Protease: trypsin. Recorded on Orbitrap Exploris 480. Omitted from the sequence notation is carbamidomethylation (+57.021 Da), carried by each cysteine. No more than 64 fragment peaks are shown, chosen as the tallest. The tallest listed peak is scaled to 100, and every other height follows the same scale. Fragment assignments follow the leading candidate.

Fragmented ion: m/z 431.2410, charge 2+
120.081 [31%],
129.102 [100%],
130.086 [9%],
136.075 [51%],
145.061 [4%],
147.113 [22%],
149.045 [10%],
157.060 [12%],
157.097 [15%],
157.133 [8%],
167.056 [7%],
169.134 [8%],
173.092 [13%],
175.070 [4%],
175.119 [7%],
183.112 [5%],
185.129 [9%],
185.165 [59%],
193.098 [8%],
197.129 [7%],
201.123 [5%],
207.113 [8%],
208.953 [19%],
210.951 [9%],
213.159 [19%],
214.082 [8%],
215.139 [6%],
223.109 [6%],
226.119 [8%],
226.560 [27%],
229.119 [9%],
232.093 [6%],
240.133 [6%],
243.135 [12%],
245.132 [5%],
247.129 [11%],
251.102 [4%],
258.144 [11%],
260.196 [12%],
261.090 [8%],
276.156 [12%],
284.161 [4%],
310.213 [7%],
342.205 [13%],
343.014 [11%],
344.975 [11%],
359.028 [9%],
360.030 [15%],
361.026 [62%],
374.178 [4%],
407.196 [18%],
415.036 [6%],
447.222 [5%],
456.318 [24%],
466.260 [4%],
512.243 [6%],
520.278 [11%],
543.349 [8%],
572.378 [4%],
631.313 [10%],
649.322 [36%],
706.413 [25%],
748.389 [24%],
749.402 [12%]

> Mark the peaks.
129.102 (y1-H2O) | 185.165 (a2) | 649.322 (y5) | 748.389 (y6) | 147.113 (y1) | 213.159 (b2) | 407.196 (y3) | 342.205 (b3) | 276.156 (y2) | 258.144 (y2-H2O) | 520.278 (y4) | 631.313 (y5-H2O) | 130.086 (y1-NH3)

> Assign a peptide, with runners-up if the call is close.
IVELMEK, 0.99

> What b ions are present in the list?
b2 and b3.

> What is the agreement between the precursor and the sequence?
The theoretical m/z is 431.2411, which gives an error of -0.3 ppm.

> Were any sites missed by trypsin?
No missed cleavages.

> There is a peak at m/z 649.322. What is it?
The ion observed at m/z 649.322 is y5. It represents the last 5 residues (ELMEK), charge 1+.